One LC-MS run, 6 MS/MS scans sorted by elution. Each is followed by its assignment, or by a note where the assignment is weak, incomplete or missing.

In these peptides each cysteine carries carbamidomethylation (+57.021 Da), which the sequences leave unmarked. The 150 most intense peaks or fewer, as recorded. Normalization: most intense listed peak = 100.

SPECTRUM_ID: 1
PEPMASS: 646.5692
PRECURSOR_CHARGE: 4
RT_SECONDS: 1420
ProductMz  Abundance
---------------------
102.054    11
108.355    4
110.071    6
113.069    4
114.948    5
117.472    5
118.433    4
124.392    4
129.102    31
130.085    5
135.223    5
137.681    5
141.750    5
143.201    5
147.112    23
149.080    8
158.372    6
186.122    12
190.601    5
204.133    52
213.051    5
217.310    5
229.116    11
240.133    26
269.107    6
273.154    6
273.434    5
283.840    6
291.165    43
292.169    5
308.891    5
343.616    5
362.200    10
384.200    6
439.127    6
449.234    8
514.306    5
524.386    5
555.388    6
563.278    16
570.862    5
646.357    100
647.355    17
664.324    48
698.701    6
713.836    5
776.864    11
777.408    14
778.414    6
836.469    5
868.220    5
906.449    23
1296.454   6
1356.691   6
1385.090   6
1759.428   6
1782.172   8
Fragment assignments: y_1 +K at 147.112, y_2 +G at 204.133, y_3 +S at 291.165, y_4 +A at 362.200, y_5 +S at 449.234, y_6 +N at 563.278, y_7 +T at 664.324, y_8 +I at 777.408, y_9 +E at 906.449, y_1-H2O at 129.102, y_1-NH3 at 130.085, y_2-H2O at 186.122, y_3-H2O at 273.154, immonium E at 102.054, immonium H at 110.071, y_3 isotope at 292.169, y_8 isotope at 778.414
Top hit: ARRHAEQERDELADEITNSASGK, highly likely, 90%
Molecular formula: C103H171N37O41
Precursor error: +1.7 ppm
Matched intensity: 48%
Source protein: Myosin-10 (MYH10, P35580)

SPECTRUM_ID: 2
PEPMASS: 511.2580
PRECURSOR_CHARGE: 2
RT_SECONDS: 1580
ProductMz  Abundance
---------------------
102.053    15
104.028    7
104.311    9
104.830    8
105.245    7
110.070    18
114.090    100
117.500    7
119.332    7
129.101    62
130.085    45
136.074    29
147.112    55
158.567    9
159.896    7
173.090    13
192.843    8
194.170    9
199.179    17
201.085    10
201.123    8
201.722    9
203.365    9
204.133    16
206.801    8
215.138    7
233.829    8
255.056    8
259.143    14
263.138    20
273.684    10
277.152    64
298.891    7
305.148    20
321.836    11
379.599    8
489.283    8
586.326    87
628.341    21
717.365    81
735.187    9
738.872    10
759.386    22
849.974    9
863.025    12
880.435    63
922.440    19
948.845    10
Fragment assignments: y_1 +K at 147.112, y_2 +G at 204.133, y_4 +RE at 489.283, y_5 +P at 586.326, y_6 +M at 717.365, y_7 +Y at 880.435, b_2 +(ac)-VY at 305.148, y_1-H2O at 129.101, y_1-NH3 at 130.085, a_1 at 114.090, a_2 at 277.152, immonium E at 102.053, immonium Y at 136.074
Top hit: (ac)-VYMPREGK, almost certain, 99%
Molecular formula: C45H72N12O13S
Precursor error: -4.7 ppm
Matched intensity: 63%
Source protein: Spectrin beta chain, non-erythrocytic 1 (SPTBN1, Q01082)

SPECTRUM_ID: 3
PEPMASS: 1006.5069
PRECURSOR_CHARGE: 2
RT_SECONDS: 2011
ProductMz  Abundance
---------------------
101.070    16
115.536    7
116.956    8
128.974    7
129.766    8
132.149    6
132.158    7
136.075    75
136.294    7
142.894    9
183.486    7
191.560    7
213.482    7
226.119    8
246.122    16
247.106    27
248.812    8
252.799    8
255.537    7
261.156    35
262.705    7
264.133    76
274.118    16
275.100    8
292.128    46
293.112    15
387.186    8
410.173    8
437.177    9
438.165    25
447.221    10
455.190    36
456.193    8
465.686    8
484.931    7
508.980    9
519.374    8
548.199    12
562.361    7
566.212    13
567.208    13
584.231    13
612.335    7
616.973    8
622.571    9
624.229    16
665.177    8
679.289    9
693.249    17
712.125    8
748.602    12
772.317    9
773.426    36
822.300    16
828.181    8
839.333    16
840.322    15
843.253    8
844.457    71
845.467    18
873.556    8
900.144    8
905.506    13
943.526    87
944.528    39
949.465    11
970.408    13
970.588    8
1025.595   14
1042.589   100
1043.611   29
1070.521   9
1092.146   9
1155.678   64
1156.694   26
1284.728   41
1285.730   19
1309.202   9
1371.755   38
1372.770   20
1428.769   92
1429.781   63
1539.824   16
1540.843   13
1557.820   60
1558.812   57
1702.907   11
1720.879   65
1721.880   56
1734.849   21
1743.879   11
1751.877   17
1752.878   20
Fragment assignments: y_2 +NK at 261.156, y_4 +AD at 447.221, y_7 +GRI at 773.426, y_8 +A at 844.457, y_9 +V at 943.526, y_10 +V at 1042.589, y_11 +I at 1155.678, y_12 +E at 1284.728, y_13 +S at 1371.755, y_14 +G at 1428.769, y_15 +E at 1557.820, y_16 +Y at 1720.879, b_2 +QY at 292.128, b_3 +Y at 455.190, b_4 +E at 584.231, b_8 at 970.408, b_16 at 1751.877, y_15-H2O at 1539.824, b_2-H2O at 274.118, b_2-NH3 at 275.100, b_3-H2O at 437.177, b_3-NH3 at 438.165, b_4-H2O at 566.212, b_4-NH3 at 567.208, b_5-NH3 at 624.229, b_16-NH3 at 1734.849, a_1 at 101.070, a_2 at 264.133, internal YE at 293.112, internal GSEI at 387.186, immonium Y at 136.075, b_3 isotope at 456.193, y_8 isotope at 845.467, y_9 isotope at 944.528, y_12 isotope at 1285.730, y_13 isotope at 1372.770, y_14 isotope at 1429.781, y_15 isotope at 1558.812, y_16 isotope at 1721.880, b_16 isotope at 1752.878
Top hit: QYYEGSEIVVAGRIADNK, almost certain, 99%
Molecular formula: C88H138N24O30
Precursor error: -0.9 ppm
Matched intensity: 72%
Source protein: Inter-alpha-trypsin inhibitor heavy chain H1 (ITIH1, P19827)

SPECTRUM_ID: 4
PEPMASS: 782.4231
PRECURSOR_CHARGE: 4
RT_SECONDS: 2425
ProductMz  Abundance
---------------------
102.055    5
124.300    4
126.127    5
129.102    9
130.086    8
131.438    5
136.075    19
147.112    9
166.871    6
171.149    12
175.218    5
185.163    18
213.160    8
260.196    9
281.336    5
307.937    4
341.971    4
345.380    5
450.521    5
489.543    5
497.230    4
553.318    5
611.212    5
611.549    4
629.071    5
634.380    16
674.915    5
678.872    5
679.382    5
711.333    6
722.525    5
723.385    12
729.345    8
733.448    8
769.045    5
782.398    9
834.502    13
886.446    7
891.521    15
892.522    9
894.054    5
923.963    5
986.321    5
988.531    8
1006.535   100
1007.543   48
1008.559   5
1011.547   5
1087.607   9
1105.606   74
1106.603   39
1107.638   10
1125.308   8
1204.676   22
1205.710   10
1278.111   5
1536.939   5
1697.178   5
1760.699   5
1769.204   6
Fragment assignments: y_1 +K at 147.112, y_2 +L at 260.196, y_6 at 634.380, y_7 +V at 733.448, y_8 +T at 834.502, y_9 +G at 891.521, y_10 +D at 1006.535, y_11 +V at 1105.606, y_11++ at 553.318, y_12 +V at 1204.676, b_5 at 723.385, b_6 +Y at 886.446, b_17++ at 1011.547, y_1-H2O at 129.102, y_1-NH3 at 130.086, y_10-H2O at 988.531, y_11-H2O at 1087.607, internal VL-CO at 185.163, internal VL at 213.160, immonium E at 102.055, immonium Y at 136.075, y_9 isotope at 892.522, y_10 isotope at 1007.543, y_11 isotope at 1106.603
Top hit: (ac)-YRVVYYPTRGGKPDEVVVDGTVSSTVLK, highly likely, 90%
Molecular formula: C141H224N36O44
Precursor error: +7.5 ppm
Matched intensity: 70%
Source protein: Collagen alpha-1(XIV) chain (COL14A1, Q05707)

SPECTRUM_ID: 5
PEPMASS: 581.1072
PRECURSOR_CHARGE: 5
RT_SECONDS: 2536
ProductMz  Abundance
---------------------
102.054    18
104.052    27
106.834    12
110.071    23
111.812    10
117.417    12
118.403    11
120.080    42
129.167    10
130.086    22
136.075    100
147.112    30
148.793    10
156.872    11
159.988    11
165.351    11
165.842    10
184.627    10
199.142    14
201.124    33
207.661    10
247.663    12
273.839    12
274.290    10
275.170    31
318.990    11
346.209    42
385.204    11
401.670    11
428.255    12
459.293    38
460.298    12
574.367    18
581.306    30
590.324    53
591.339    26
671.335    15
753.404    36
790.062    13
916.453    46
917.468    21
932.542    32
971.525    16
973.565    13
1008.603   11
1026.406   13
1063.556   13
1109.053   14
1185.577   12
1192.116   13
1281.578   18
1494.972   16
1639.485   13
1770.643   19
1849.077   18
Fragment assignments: y_1 +K at 147.112, y_3 +GA at 275.170, y_4 +A at 346.209, y_5 +I at 459.293, y_6 +M at 590.324, y_7 +Y at 753.404, y_8 +Y at 916.453, b_4 at 428.255, y_1-NH3 at 130.086, y_2-NH3 at 201.124, immonium E at 102.054, immonium M at 104.052, immonium H at 110.071, immonium F at 120.080, immonium Y at 136.075, y_5 isotope at 460.298
Top hit: SRAIRQARDERTFHIFYYMIAGAK picked at isotope +1, highly likely, 85%; or SRAIRQ(deam)ARDERTFHIFYYMIAGAK, less likely, 5%
Molecular formula: C130H202N40O34S
Matched intensity: 51%
Source protein: Myosin-11 (MYH11, P35749)

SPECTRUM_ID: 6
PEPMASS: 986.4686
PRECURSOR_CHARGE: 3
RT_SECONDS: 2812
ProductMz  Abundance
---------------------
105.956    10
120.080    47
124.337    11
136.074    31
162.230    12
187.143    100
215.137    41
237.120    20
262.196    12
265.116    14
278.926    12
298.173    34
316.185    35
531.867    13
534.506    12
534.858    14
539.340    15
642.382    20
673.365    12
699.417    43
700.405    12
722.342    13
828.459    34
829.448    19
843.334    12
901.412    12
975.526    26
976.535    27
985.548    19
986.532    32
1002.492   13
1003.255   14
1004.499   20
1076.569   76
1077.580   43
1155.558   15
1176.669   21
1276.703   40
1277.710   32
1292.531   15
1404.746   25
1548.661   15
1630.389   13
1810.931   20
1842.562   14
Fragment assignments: y_5 at 642.382, y_6 +G at 699.417, y_7 +E at 828.459, y_8 +F at 975.526, y_9 +T at 1076.569, y_11 +TV at 1276.703, y_12 +Q at 1404.746, y_16 at 1810.931, b_2 +TL at 215.137, b_3 +T at 316.185, b_3-H2O at 298.173, b_6-H2O at 722.342, a_2 at 187.143, internal TY at 265.116, immonium F at 120.080, immonium Y at 136.074, y_8 isotope at 976.535, y_9 isotope at 1077.580, y_11 isotope at 1277.710
Top hit: TLTYFNYDQSGDFQTVTFEGPEIRK picked at isotope +1, about even, 60%; or TLTYFN(deam)YDQSGDFQTVTFEGPEIRK, less likely, 20%; or TLTYFNYDQ(deam)SGDFQTVTFEGPEIRK, less likely, 10%
Source protein: Collagen alpha-1(XIV) chain (COL14A1, Q05707)

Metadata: In terms of species, the sample is from Homo sapiens. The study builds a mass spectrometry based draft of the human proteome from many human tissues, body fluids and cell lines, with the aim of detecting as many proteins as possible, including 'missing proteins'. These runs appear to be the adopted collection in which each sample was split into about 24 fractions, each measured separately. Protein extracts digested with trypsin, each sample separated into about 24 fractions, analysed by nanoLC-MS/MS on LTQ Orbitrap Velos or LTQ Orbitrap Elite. enzyme=trypsin. Fragmentation was carried out by HCD.